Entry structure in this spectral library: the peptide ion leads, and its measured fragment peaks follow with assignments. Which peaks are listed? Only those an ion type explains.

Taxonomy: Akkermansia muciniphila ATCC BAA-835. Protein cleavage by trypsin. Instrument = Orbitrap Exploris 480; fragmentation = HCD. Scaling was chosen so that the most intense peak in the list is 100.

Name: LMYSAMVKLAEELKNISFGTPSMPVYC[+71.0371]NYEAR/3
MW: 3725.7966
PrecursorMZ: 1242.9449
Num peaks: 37
136.075 10 imm(Y)
175.119 11 y1
217.137 27 a2
245.132 28 b2
246.158 12 y2
408.197 10 b3
538.262 9 y4
548.254 11 b5-H2O
566.267 16 b5
593.271 13 y9²⁺
652.300 9 y5
697.303 22 b6
750.831 22 y12²⁺
751.335 24 y12²⁺+i
796.375 24 b7
826.342 18 y6
861.455 22 b15²⁺
917.989 16 b16²⁺
918.495 20 b16²⁺+i
961.518 10 b17²⁺
989.415 22 y7
1037.552 27 b9
1105.575 22 b20-NH3²⁺
1108.584 17 b10
1114.083 13 b20²⁺
1114.579 22 b20²⁺+i
1124.550 9 y19²⁺
1185.537 100 y9
1237.271 29 prec-NH3³⁺
1316.567 10 y10
1366.668 14 b12
1479.748 15 b13
1480.763 19 b13+i
1500.664 96 y12
1658.738 21 y14
1659.748 24 y14+i
1892.831 14 y16
ID confidence: fairly high, 90%